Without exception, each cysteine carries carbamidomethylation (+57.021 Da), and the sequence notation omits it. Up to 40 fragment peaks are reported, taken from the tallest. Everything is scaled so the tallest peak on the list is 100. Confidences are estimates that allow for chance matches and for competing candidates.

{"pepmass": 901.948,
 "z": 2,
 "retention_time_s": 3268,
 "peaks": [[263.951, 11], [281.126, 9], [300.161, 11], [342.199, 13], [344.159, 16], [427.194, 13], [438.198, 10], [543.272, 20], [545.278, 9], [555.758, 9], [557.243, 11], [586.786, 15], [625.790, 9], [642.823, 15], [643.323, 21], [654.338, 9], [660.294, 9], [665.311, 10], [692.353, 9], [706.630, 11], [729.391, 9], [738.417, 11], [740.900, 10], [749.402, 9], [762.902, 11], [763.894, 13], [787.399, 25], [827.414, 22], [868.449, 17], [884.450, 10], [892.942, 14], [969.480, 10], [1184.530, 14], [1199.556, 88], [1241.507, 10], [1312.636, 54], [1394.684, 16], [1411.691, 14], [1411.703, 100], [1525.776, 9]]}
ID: QNTTVDKPEDAIVIEM, 0.99
Explained intensity: 54% | Measured neutral mass: 1801.881 Da | Cleavage: one end was not made by the enzyme | Residues the ladder does not order: Q1-T3, T4-K7, E9-A11
Peaks accounted for:
  344.159 b3+
  427.194 b4-H2O+
  555.758 b10-H2O++
  762.902 b14++
  787.399 b7+
  827.414 b15++
  884.450 b8+
  892.942 precursor-H2O++
  1199.556 b11+
  1312.636 b12+
  1394.684 b13-NH3+
  1411.703 b13+

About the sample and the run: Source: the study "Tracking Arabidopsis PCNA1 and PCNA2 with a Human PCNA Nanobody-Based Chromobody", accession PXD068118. The origin of the sample is Arabidopsis thaliana. Proteins were proteolysed with trypsin. The spectra were recorded on timsTOF Pro 2.